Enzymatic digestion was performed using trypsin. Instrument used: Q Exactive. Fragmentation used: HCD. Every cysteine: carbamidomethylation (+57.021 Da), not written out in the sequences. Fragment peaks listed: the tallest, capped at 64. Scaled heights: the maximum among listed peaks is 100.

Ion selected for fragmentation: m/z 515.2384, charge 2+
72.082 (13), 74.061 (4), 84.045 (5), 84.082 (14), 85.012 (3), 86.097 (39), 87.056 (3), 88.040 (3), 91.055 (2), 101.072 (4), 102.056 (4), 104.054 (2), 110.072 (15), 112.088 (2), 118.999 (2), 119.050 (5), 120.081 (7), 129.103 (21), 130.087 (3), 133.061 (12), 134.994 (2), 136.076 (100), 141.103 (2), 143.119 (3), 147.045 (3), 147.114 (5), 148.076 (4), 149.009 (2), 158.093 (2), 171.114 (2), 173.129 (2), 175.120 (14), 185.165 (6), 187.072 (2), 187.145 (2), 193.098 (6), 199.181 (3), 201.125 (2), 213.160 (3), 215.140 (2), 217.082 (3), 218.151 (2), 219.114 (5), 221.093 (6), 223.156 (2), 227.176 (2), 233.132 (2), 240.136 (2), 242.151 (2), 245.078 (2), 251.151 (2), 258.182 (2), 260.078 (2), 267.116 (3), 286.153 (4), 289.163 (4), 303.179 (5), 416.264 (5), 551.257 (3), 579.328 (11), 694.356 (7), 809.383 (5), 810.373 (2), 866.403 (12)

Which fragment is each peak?
immonium Q-NH3 at 84.045; immonium L/I at 86.097; immonium D at 88.040; immonium Q at 101.072; immonium R-NH3 at 112.088; immonium Y at 136.076; y1-NH3 at 158.093; y1 at 175.120; a2 at 193.098; b2 at 221.093; int(IQ) at 242.151; y2-NH3 at 286.153; y2 at 303.179; y3 at 416.264; y4 at 579.328; y5 at 694.356; y6 at 809.383; y7 at 866.403

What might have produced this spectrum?
YGDDYIQR, 0.99

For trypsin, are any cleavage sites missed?
None were missed.

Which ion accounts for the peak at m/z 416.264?
The ion at m/z 416.264 is y3, corresponding to the last 3 residues (IQR), charge 1+.